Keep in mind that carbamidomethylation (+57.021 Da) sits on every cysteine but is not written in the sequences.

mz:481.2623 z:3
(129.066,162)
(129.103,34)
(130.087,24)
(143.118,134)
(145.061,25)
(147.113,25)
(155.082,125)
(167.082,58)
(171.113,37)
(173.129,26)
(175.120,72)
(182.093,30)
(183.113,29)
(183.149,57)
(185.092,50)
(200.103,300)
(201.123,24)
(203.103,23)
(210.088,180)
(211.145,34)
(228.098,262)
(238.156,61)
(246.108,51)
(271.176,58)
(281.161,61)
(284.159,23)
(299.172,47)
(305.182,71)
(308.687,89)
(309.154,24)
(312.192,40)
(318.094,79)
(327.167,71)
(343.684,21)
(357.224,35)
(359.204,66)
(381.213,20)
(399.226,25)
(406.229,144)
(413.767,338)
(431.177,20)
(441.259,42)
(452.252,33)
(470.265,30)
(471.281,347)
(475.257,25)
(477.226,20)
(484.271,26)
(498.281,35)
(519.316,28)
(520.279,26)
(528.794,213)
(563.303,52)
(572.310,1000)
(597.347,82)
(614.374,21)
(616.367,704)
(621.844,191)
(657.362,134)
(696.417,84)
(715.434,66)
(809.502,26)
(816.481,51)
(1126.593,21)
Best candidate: GAAVSN[Deamidated]N[Deamidated]IVVRPSR (99%)
Mods: deamidation on N6 and deamidation on N7; Share of listed intensity explained: 60%; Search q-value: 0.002; Taxon: Homo sapiens; Observed mass: 1440.765 Da; Residues the ladder does not order: G1-A2, V10-R11, P12-S13
Identified fragments:
y1	175.120
y3	359.204
y5	614.374
y6^2	357.224
y7^2	413.767
y8^2	471.281
y9^2	528.794
y10^2	572.310
y11^2	621.844
y12^2	657.362
b2	129.066
b3	200.103
b4	299.172
y4-NH3	498.281
y5-NH3	597.347
y6-NH3	696.417
y7-NH3	809.502
y9-NH3^2	520.279
y10-NH3	1126.593
y10-H2O^2	563.303
b3-H2O	182.093
b4-H2O	281.161
a4	271.176
p-H2O^3	475.257
int(AV-CO)	143.118
int(PS-H2O)	167.082
int(AV)	171.113
int(PS)	185.092
int(SN[Deamidated]N[Deamidated])	318.094
int(SN[Deamidated]N[Deamidated]I)	431.177

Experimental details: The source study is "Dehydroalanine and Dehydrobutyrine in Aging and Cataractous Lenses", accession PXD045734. Derived from Homo sapiens. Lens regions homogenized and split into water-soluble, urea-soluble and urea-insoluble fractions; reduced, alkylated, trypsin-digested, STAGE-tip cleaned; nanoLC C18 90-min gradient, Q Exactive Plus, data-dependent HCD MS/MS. Sample details: material: lens fiber cells; extract: urea-insoluble fraction. Proteolysis was carried out with trypsin. Precursor fragmentation: HCD.